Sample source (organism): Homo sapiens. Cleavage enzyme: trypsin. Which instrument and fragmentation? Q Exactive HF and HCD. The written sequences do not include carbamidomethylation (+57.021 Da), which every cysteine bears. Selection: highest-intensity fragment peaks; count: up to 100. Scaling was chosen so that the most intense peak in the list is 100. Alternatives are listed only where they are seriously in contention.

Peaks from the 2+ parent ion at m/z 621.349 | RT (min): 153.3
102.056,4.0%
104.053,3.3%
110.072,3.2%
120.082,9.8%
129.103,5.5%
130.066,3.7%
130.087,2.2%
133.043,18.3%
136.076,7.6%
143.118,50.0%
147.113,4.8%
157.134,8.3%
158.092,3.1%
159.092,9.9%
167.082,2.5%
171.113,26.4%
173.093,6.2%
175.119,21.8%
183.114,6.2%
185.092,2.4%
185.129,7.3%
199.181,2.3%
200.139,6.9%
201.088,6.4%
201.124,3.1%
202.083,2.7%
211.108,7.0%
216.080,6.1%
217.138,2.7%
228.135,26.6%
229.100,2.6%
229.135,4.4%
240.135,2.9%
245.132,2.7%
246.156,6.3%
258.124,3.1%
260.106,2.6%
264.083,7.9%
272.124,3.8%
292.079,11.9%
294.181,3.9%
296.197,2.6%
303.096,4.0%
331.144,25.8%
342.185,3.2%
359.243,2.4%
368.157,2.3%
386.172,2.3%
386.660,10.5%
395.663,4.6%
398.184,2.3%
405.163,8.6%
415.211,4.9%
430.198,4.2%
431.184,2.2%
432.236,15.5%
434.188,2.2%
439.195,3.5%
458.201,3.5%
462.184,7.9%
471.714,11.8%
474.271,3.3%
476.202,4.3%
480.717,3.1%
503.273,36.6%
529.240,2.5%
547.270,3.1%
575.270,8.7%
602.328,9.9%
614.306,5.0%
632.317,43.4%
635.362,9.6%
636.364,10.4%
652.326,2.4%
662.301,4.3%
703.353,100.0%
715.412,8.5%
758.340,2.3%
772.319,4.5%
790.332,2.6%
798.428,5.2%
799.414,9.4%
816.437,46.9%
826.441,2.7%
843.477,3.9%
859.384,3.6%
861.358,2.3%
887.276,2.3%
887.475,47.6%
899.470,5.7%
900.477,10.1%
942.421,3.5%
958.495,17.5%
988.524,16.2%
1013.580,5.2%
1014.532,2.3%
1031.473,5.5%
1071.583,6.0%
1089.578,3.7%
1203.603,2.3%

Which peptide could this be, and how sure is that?
GIIDQIQDALR [secure]

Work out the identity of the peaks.
143.118: a2 | 158.092: y1-NH3 | 171.113: b2 | 175.119: y1 | 359.243: y3 | 474.271: y4 | 602.328: y5 | 715.412: y6 | 826.441: y7-NH3 | 843.477: y7 | 958.495: y8 | 1071.583: y9
Likely co-fragmented peptide: AVCMLSNTTAIAEAWAR, charge 3, m/z 622.31; its peaks: 246.156: y2 | 331.144: b3 | 432.236: y3 | 462.184: b4 | 503.273: y4 | 575.270: b5 | 632.317: y5 | 662.301: b6 | 703.353: y6 | 816.437: y7 | 887.475: y8 | 988.524: y9 | 1089.578: y10